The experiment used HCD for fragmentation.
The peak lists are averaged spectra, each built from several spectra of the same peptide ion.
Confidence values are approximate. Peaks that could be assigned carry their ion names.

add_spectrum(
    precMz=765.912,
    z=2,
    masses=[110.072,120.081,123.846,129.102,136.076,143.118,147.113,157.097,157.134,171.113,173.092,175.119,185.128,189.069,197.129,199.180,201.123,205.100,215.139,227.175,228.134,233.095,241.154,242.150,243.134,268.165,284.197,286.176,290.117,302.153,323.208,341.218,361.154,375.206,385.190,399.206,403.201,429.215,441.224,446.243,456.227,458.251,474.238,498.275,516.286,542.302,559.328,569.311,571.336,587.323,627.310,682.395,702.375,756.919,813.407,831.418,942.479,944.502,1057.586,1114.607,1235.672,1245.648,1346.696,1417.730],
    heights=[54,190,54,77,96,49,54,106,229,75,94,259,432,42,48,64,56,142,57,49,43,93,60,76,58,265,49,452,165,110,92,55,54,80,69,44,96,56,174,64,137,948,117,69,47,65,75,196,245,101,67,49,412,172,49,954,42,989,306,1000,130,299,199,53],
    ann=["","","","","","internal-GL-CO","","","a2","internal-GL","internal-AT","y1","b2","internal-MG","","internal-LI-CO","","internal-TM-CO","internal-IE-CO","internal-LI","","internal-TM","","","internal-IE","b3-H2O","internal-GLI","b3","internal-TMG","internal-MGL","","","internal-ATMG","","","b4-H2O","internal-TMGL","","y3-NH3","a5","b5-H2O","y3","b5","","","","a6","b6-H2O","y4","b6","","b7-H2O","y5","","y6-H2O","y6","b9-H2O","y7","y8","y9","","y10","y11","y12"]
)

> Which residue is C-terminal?
Residue: arginine (R).

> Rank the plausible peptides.
- LATMGLIEMIPWR	99%

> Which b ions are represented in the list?
b2, b3, b5 and b6.

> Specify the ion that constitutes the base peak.
At m/z 1114.607: y9, corresponding to the last 9 residues (GLIEMIPWR), charge 1+.